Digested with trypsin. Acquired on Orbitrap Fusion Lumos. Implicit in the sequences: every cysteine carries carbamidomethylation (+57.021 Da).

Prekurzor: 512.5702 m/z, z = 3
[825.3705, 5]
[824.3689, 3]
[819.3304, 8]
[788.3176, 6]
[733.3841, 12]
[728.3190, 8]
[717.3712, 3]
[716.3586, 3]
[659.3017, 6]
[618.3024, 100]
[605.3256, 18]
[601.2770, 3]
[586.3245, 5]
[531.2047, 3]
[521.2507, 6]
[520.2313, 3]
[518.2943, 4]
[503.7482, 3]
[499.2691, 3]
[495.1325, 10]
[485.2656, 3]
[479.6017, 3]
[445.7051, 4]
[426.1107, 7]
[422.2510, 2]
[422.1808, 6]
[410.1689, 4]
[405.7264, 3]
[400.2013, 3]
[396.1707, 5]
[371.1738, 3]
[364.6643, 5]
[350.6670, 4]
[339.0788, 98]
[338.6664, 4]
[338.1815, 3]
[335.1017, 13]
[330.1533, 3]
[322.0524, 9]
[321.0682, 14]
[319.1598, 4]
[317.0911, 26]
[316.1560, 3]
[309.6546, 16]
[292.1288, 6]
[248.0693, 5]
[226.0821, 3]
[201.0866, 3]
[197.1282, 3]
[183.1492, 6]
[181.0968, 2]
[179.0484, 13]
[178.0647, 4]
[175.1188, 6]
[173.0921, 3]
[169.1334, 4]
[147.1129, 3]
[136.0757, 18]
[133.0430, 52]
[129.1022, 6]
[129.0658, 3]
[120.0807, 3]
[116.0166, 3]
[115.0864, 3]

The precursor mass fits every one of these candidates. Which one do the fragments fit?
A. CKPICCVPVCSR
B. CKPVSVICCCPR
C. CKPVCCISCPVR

Answer A: CKPICCVPVCSR. The number of matched b and y ions is 11 for A, 1 for B and 3 for C.

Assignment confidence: confident, 99%
What each peak is: a1 at 133.0430, y1 at 175.1188, y5++ at 309.6546, b5++ at 330.1533, internal-PIC at 371.1738, b6++ at 410.1689, y3 at 422.1808, b4 at 499.2691, y4 at 521.2507, internal-PICC at 531.2047, y5-NH3 at 601.2770, y5 at 618.3024, b5 at 659.3017, y6 at 717.3712, b6 at 819.3304